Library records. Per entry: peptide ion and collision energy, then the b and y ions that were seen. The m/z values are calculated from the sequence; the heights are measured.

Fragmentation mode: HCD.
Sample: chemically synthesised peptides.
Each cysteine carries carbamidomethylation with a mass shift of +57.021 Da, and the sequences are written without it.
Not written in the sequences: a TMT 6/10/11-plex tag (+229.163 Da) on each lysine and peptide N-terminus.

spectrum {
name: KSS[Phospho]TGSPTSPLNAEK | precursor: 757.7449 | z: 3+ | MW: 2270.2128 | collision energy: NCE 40
mass/charge	Height	ion
294.218	60	b1++
337.734	70	b2++
376.276	1000	y1
450.771	140	y6++
500.267	40	b5++
505.318	450	y2
576.355	540	y3
587.428	160	b1
690.398	670	y4
803.482	180	y5
900.535	440	y6
987.567	130	y7
1086.560	30	b6
1088.615	40	y8
1185.668	100	y9
}

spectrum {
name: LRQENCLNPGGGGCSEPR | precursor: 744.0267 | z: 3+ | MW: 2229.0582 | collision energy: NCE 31
mass/charge	Height	ion
175.119	70	y1
250.181	10	b2++
272.172	460	y2
378.732	50	b4++
435.753	30	b5++
487.211	410	y10++
488.246	20	y4
515.769	200	b6++
544.233	30	y11++
572.311	230	b7++
629.332	1000	b8++
677.859	50	b9++
705.298	20	y6
706.369	80	b10++
734.880	90	b11++
756.457	10	b4
762.320	40	y7
763.391	20	b12++
791.901	30	b13++
819.341	120	y8
870.500	20	b5
871.917	30	b14++
876.363	190	y9
915.433	30	b15++
944.413	20	y17++
973.416	710	y10
979.954	380	b16++
1028.480	30	b17++
1030.530	30	b6
1087.458	170	y11
1143.614	60	b7
1200.543	20	y12
1257.657	270	b8
1474.616	10	y14
}

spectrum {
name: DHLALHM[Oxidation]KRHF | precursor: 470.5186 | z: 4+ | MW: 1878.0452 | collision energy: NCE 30
mass/charge	Height	ion
166.086	50	y1
241.632	200	b2++
298.174	330	b3++
303.145	30	y2
333.692	340	b4++
345.197	200	b1
367.538	70	y6+++
390.234	40	b5++
405.232	50	y7+++
408.756	30	y4++
428.911	50	y8+++
458.764	30	b6++
466.606	100	y9+++
482.256	1000	b2
512.292	80	y10+++
526.310	30	b9+++
550.803	370	y6++
571.996	50	b10+++
595.340	60	b3
607.345	330	y7++
642.863	650	y8++
666.377	110	b4
699.406	90	y9++
779.461	50	b5
}

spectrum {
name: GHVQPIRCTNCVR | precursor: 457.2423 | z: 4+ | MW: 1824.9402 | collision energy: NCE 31
mass/charge	Height	ion
175.119	110	y1
212.629	90	b2++
262.163	50	b3++
274.187	10	y2
287.192	40	b1
326.192	140	b4++
392.531	40	y9+++
424.251	510	b2
434.218	40	y3
483.224	20	y7++
523.319	200	b3
539.766	30	y8++
548.261	20	y4
588.292	1000	y9++
649.309	20	y5
651.378	20	b4
652.322	190	y10++
701.856	50	y11++
809.339	20	y6
}

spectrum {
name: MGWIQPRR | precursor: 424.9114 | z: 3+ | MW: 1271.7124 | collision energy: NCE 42
mass/charge	Height	ion
175.119	860	y1
214.640	70	y3++
278.669	20	y4++
331.220	10	y2
335.211	40	y5++
361.211	300	b1
418.232	1000	b2
428.273	140	y3
456.762	80	y7++
556.331	40	y4
604.311	560	b3
669.415	40	y5
717.396	60	b4
845.454	10	b5
912.516	30	y7
}

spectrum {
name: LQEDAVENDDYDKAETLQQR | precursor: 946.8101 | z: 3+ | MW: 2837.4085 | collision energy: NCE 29
mass/charge	Height	ion
175.119	177	y1
343.254	294	b1
431.236	59	y3
471.313	177	b2
544.320	59	y4
600.355	118	b3
601.856	1000	y8++
645.368	177	y5
659.370	59	y9++
715.382	529	b4
740.901	706	y10++
774.410	118	y6
786.419	235	b5
798.415	471	y11++
845.448	177	y7
885.488	235	b6
912.950	118	y13++
997.491	118	b13++
1014.531	177	b7
1033.010	59	b14++
1062.524	353	y16++
1097.531	177	b15++
1120.037	118	y17++
1148.055	59	b16++
1184.559	59	y18++
1202.705	118	y8
1204.597	59	b17++
1243.600	235	b9
1248.588	118	y19++
1332.656	235	b19++
1358.627	294	b10
1636.718	235	b12
}

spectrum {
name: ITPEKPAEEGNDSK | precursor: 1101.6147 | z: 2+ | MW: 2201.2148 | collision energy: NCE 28
mass/charge	Height	ion
343.254	370	b1
376.276	110	y1
444.302	550	b2
463.308	1000	y2
578.335	70	y3
670.397	190	b4
749.399	160	y5
766.920	210	y10++
870.464	250	b12++
878.442	180	y6
879.967	840	y12++
913.980	70	b13++
930.491	600	y13++
1027.655	550	b5
1175.574	510	y9
1324.788	120	b8
1453.830	130	b9
1532.832	80	y10
1739.922	250	b12
1758.927	110	y12
}